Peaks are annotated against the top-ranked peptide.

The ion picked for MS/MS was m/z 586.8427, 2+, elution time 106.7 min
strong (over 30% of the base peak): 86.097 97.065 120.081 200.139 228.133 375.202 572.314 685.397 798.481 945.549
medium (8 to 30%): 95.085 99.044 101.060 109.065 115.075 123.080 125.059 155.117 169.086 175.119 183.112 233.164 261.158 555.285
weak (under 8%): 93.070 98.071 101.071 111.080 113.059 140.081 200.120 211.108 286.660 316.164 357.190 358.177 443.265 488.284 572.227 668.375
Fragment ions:
y1 175.119
y5 572.314
y5++ 286.660
y6 685.397
y7 798.481
y8 945.549
b2 228.133
b3 375.202
b4 488.284
y5-NH3 555.285
y6-NH3 668.375
b2-NH3 211.108
b3-H2O 357.190
b3-NH3 358.177
a2 200.139
int(LF-CO) 233.164
int(LF) 261.158
imm(L/I) 86.097
imm(F) 120.081
Best hit: NLFILPSNVR, 99%
Modifications: none; Theoretical neutral mass: 1171.6713 Da; Precursor mass error: -0.4 ppm; Share of listed intensity explained: 76%; Bond coverage: 5 of 9; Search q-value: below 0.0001

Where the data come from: The analysed material came from Chlamydomonas reinhardtii. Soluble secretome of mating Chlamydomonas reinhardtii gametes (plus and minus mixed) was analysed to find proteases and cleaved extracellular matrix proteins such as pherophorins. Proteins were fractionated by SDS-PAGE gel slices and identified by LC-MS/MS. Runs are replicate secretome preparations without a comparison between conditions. Sample details: material: soluble secretome of mating gametes; extract: SDS-PAGE gel slice, tryptic digest. Proteins were cut into peptides with trypsin. Spectra were acquired on Orbitrap Fusion.